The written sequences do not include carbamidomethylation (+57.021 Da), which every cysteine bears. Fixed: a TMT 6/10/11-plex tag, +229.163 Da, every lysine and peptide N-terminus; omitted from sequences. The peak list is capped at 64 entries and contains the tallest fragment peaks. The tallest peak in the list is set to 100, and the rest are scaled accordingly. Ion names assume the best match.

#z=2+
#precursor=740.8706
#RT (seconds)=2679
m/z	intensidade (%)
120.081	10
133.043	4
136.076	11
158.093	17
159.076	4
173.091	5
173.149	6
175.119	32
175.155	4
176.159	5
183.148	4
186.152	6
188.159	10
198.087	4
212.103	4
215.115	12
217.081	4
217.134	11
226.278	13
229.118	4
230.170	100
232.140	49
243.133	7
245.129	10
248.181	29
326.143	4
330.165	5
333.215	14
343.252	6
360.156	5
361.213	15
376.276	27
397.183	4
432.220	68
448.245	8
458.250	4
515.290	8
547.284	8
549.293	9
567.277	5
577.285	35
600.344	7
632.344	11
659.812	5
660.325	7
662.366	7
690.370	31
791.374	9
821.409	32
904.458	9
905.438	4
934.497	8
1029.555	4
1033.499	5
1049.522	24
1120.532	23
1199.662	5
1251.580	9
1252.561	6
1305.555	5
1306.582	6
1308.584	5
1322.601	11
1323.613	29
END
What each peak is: y1 = 175.119, y2 = 232.140, y4 = 432.220, y6 = 660.325, y7 = 791.374, y8 = 904.458, y9 = 1033.499, y10 = 1120.532, b1 = 361.213, b2 = 448.245, b3 = 577.285, b4 = 690.370, b5 = 821.409, b6 = 934.497, b7 = 1049.522, y1-NH3 = 158.093, y2-NH3 = 215.115, a1 = 333.215, a3 = 549.293, internal-SE = 217.081, internal-ID = 229.118, internal-EI = 243.133, internal-SEI = 330.165, internal-MID = 360.156, tag ion = 230.170
Assignment: MSEIMIDAEGR
Estimated probability: 99%
Mods: only the fixed ones
Formula: C58[13C]4H106N15[15N]O21S2
Error: +0.1 ppm
Intensity explained: 63%
Source protein: Dipeptidyl peptidase 8 (DPP8, Q6V1X1)
Taxon: Homo sapiens
Measured neutral mass: 1479.727 Da
Order taken from the database: A8-E9

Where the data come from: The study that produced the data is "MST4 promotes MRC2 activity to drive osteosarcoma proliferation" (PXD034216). This sample is of Homo sapiens origin. Sample details: strain: SaOS-2; material: osteosarcoma cells; tmt mix: MST4 overexpression and empty vector control, three replicates each. The digest was prepared with trypsin. MS2 spectra: HCD, acquired on Orbitrap Fusion.